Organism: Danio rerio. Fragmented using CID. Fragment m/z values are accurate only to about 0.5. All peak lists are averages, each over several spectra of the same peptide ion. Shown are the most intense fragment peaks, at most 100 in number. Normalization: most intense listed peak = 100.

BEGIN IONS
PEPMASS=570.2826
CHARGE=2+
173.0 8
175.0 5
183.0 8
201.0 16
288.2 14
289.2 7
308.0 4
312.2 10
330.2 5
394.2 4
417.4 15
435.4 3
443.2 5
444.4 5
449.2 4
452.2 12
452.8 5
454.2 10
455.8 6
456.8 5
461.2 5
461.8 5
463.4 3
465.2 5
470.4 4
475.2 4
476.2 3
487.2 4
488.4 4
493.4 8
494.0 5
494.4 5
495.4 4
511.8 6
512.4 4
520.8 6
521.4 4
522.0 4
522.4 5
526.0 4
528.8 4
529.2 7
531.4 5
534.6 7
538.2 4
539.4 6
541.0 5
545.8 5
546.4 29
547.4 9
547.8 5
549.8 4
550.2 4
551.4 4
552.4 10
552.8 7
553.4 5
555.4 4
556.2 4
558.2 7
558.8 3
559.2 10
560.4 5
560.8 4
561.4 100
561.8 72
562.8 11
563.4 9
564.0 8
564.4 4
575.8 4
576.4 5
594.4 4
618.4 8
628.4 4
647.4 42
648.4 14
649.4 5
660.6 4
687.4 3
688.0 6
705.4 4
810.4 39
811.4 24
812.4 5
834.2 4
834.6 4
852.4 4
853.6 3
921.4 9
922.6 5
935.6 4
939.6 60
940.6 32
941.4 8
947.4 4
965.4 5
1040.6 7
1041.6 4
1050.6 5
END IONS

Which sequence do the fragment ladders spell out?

The precursor has m/z 570.2826 and charge 2+, which gives a neutral mass of 1138.551 Da.

y ions: C-terminus first, starting mass water plus a proton (19.018):
y2 288.2: +269.2 = possibly L/I + R (order not shown)
y3 417.4: +129.2 = E
y4 546.4: +129.0 = E
y5 647.4: +101.0 = T
y6 810.4: +163.0 = Y
y7 939.6: +129.2 = E
y8 1040.6: +101.0 = T
What is left from the last y ion to MH+: 99.0 = V

The b ladder begins at 1.007 (a proton) and is read from the N-terminus:
b2 201.0: +200.0 = possibly A + E, or C + P, or L/I + S, or T + V (order not shown)
b3 330.2: +129.2 = E
b4 493.4: +163.2 = Y
b5 594.4: +101.0 = T
b7 852.4: +258.0 = tentatively E + E
b8 965.4: +113.0 = L/I
Mass difference, last b ion to MH+ minus H2O: 156.1 = R

The spectrum is assigned to VTEYTEELR, calculated mass 1138.551 Da. Note that the steps do not separate L from I.

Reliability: very strong, 99%
Labelled peaks:
- 173.0: a2
- 201.0: b2
- 288.2: y2
- 312.2: b3-18
- 330.2: b3
- 417.4: y3
- 475.2: b4-18
- 493.4: b4
- 546.4: y4
- 547.4: y4+i
- 561.4: parent-18^2
- 576.4: b5-18
- 594.4: b5
- 647.4: y5
- 648.4: y5+i
- 705.4: b6-18
- 810.4: y6
- 811.4: y6+i
- 852.4: b7
- 921.4: y7-18
- 939.6: y7
- 940.6: y7+i
- 965.4: b8
- 1040.6: y8
- 1041.6: y8+i